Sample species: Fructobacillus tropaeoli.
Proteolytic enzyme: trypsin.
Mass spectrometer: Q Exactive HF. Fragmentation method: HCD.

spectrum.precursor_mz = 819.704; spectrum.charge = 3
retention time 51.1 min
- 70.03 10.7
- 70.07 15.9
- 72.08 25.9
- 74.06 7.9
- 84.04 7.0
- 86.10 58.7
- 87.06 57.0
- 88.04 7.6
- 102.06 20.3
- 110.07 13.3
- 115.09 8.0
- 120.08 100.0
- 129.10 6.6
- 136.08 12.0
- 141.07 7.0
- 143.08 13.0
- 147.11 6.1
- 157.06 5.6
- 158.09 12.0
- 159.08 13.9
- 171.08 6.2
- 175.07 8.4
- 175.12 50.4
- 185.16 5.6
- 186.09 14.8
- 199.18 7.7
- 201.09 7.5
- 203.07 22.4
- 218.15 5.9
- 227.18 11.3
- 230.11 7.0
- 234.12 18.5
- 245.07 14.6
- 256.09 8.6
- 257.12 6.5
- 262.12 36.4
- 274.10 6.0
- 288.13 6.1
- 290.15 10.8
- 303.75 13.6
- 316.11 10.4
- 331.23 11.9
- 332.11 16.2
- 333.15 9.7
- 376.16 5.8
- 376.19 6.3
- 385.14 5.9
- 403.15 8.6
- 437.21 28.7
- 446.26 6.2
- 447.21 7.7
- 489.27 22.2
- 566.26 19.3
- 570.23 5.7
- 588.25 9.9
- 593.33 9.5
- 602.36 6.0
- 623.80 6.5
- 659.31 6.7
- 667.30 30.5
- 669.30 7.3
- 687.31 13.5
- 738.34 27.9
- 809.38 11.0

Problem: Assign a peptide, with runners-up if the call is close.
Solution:
* EGTYHVINFNAASDEAATEFDR (confidence 99%)

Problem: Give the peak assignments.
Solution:
- imm V, 72.08
- imm T, 74.06
- imm E-H2O, 84.04
- imm L/I, 86.10
- imm N, 87.06
- imm D, 88.04
- a1, 102.06
- imm H, 110.07
- internal AA-CO, 115.09
- imm F, 120.08
- imm Y, 136.08
- internal AA, 143.08
- y1-NH3, 158.09
- a2, 159.08
- internal SD-CO, 175.07
- y1, 175.12
- internal NA, 186.09
- internal EA, 201.09
- internal SD, 203.07
- internal AAS, 230.11
- internal NF-CO, 234.12
- internal ASD-H2O, 256.09
- internal NAA, 257.12
- internal NF, 262.12
- internal ASD, 274.10
- y2, 290.15
- internal DEA, 316.11
- internal SDE, 332.11
- internal NFN, 376.16
- internal ASDE, 403.15
- y3, 437.21
- y4, 566.26
- b5-H2O, 570.23
- b11²⁺, 623.80
- b12²⁺, 659.31
- y5, 667.30
- b6-H2O, 669.30
- b6, 687.31
- y6, 738.34
- y7, 809.38